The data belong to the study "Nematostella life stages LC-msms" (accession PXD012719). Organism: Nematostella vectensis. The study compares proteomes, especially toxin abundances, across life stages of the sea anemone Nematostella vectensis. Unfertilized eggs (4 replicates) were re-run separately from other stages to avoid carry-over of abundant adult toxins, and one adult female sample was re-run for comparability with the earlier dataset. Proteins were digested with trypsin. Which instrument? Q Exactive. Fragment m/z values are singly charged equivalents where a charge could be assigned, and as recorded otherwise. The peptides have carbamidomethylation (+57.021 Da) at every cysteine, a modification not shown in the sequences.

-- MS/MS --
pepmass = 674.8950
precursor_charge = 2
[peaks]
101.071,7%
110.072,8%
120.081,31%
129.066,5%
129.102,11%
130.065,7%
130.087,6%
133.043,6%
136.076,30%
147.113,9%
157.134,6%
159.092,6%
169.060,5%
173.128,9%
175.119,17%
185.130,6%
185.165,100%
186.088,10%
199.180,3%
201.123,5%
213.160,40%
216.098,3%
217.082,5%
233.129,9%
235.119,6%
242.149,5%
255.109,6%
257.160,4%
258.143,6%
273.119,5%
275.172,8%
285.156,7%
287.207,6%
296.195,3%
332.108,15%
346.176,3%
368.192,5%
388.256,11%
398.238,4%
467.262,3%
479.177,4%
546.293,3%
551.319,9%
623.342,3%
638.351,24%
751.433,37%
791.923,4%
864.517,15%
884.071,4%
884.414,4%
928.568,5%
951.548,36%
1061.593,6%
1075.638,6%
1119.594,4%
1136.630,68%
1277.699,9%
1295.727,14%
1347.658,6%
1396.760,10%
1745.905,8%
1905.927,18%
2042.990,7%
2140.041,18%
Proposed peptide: LVGQSIISYLQK
Probability: 0.99
PTMs: none
Chemical formula: C62H105N15O18
Calculated monoisotopic mass: 1347.7762 Da
Matched intensity: 64%
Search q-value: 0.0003
Neutral mass: 1347.775 Da
What each peak is: immonium Q 101.071; y1-H2O 129.102; y1-NH3 130.087; immonium Y 136.076; y1 147.113; SI-CO internal 173.128; a2 185.165; GQ internal 186.088; SI internal 201.123; b2 213.160; QS internal 216.098; LQ internal 242.149; GQS-H2O internal 255.109; y2-H2O 257.160; y2-NH3 258.143; GQS internal 273.119; y2 275.172; VGQ internal 285.156; y3 388.256; b4 398.238; b5-H2O 467.262; y4 551.319; y5 638.351; y6 751.433; y7 864.517; y8 951.548; y9-H2O 1061.593; y10-NH3 1119.594; y10 1136.630